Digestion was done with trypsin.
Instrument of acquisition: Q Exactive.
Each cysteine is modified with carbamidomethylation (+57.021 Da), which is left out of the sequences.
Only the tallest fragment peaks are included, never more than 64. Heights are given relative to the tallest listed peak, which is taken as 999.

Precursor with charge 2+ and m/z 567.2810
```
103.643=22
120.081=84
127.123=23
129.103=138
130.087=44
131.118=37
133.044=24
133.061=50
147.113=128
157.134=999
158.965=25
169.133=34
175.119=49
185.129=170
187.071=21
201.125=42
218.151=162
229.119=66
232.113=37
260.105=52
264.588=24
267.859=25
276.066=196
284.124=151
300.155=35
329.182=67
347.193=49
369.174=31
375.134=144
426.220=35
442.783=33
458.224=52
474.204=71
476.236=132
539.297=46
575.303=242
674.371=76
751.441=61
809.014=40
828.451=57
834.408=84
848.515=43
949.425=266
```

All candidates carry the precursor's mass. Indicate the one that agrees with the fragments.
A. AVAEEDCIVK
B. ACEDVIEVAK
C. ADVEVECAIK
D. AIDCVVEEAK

D = AIDCVVEEAK.

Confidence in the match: 99%
Marked peaks: y1 +K = 147.113, y2 +A = 218.151, y3 +E = 347.193, y4 +E = 476.236, y5 +V = 575.303, y6 +V = 674.371, y7 +C = 834.408, y8 +D = 949.425, b2 +AI = 185.129, b3 +D = 300.155, y1-H2O = 129.103, y1-NH3 = 130.087, y2-NH3 = 201.125, y3-H2O = 329.182, y4-H2O = 458.224, a2 = 157.134, internal-ID = 229.119, internal-CV-CO = 232.113, internal-CV = 260.105, internal-DC = 276.066, internal-DCV = 375.134, internal-DCVV = 474.204, immonium C(cam) = 133.044